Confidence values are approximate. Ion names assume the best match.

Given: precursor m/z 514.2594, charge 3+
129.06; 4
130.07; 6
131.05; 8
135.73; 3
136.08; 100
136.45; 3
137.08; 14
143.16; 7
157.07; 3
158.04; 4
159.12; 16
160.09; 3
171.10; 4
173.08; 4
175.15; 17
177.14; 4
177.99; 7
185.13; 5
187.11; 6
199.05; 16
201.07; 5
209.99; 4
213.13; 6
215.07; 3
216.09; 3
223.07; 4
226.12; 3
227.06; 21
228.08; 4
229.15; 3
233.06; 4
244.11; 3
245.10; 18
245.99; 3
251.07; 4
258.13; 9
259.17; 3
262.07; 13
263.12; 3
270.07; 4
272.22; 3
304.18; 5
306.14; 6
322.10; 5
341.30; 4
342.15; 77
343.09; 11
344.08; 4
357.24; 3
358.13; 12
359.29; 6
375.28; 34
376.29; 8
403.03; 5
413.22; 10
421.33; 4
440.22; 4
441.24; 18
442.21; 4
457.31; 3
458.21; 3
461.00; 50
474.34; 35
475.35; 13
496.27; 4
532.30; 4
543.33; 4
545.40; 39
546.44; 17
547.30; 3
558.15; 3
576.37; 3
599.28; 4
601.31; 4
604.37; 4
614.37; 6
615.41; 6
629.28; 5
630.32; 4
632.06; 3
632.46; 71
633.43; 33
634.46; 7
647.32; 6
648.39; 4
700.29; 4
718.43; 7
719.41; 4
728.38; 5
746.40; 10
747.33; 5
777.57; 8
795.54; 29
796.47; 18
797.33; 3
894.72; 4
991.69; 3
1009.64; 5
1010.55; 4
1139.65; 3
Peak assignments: 175.15 y1, 262.07 y2, 375.28 y3, 474.34 y4, 545.40 y5, 632.46 y6, 795.54 y7, 1009.64 y9, 159.12 b2, 306.14 b3, 532.30 b5, 647.32 b6, 746.40 b7, 245.10 y2-NH3, 357.24 y3-H2O, 457.31 y4-NH3, 614.37 y6-H2O, 629.28 b6-H2O, 728.38 b7-H2O, 136.08 immonium Y, 376.29 y3 isotope, 475.35 y4 isotope, 546.44 y5 isotope, 633.43 y6 isotope, 747.33 b7 isotope, 796.47 y7 isotope, 1010.55 y9 isotope
Rank 1: TGFPEDVYSAVLSR
Assignment confidence: confident
Modified residues: none | Monoisotopic mass: 1539.7569 Da | Backbone bonds with an ion: 11 of 13 | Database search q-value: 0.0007 | Measured neutral mass: 1539.756 Da | Order not fixed by the main ion series: T1-G2, P4-E5

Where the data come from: Protease: trypsin. Fragmented using HCD. Low-resolution MS/MS; allow 0.5 m/z on fragment masses.